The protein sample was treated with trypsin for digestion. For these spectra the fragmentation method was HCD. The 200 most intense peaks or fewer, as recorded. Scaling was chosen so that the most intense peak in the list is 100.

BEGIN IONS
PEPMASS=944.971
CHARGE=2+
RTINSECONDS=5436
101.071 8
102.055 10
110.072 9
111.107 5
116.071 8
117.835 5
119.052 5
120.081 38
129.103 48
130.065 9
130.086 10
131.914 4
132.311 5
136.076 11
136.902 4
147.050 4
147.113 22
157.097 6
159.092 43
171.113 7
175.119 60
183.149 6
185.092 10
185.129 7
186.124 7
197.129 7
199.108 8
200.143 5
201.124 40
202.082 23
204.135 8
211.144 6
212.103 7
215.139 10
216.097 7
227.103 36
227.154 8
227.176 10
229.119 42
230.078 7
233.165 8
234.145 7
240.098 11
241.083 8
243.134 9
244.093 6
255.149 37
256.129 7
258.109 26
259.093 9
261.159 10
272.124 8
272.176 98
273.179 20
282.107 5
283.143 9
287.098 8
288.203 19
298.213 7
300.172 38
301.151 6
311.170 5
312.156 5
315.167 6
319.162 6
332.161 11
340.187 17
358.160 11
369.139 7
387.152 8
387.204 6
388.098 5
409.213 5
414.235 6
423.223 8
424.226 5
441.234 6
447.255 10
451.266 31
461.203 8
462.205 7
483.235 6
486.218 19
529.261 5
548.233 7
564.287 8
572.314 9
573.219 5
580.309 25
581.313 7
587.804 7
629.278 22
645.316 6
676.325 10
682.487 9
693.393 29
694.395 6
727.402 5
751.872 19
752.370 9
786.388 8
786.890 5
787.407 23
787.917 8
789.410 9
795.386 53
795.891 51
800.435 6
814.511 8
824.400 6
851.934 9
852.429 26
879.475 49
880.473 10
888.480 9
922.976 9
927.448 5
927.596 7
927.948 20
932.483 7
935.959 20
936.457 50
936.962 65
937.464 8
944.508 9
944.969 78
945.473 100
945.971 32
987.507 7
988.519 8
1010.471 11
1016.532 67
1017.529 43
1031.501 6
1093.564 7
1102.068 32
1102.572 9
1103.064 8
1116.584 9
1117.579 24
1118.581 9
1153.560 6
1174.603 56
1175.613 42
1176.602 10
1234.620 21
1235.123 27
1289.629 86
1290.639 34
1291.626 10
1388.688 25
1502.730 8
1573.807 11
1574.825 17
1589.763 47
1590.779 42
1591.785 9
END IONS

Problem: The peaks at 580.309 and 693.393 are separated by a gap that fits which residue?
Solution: The difference is 113.084, which corresponds to leucine or isoleucine (L/I), residue mass 113.084.

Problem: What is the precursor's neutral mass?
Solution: The neutral mass is 1887.927 Da, from (m/z − 1.00728) × 2.

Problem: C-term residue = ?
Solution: R (arginine).

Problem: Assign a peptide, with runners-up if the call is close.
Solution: WLSNVDGTHWLEYIR
Assignment confidence: near certain

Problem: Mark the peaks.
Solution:
  945.47 precursor 2+ isotope
  272.18 a2
  1289.63 y10
  944.97 precursor 2+
  1016.53 y7
  936.96 precursor-NH3 2+ isotope
  175.12 y1
  1174.60 y9
  795.39 y13 2+
  795.89 y13 2+ isotope
  936.46 precursor-NH3 2+
  879.48 y6
  1589.76 y13
  1017.53 y7 isotope
  159.09 immonium W
  1175.61 y9 isotope
  1590.78 y13 isotope
  201.12 internal-LS
  300.17 b2
  1290.64 y10 isotope
  945.97 precursor 2+ 2nd isotope
  451.27 y3
  693.39 y5
  1388.69 y11
  580.31 y4
  1117.58 y8
  202.08 internal-SN
  273.18 a2 isotope
  935.96 precursor-H2O 2+
  751.87 y12 2+
  288.20 y2
  136.08 immonium Y
  1010.47 b9
  880.47 y6 isotope
  1291.63 b11-H2O
  102.06 immonium E
  215.14 internal-LE-CO
  1118.58 y8 isotope
  243.13 internal-LE
  1591.79 y13 2nd isotope
  752.37 y12 2+ isotope
  110.07 immonium H
  851.93 y14 2+
  283.14 internal-SNV-H2O
  786.39 y13-H2O 2+
  937.46 precursor-NH3 2+ 2nd isotope
  1502.73 y12
  272.12 internal-VDG
  581.31 y4 isotope
  587.80 y9 2+
  694.40 y5 isotope
  483.24 b4-H2O
  301.15 internal-SNV
  315.17 internal-LSN
  414.24 internal-LSNV
  645.32 y10 2+
  387.20 b3
  786.89 y13-H2O 2+ isotope

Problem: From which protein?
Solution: Phosphatidylinositol-3-phosphate phosphatase MTMR1 (MTMR1, Q13613), residues 400 to 414.

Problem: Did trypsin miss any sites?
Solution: No.

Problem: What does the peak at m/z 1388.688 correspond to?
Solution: m/z 1388.688 corresponds to y11, i.e. the last 11 residues (VDGTHWLEYIR), charge 1+.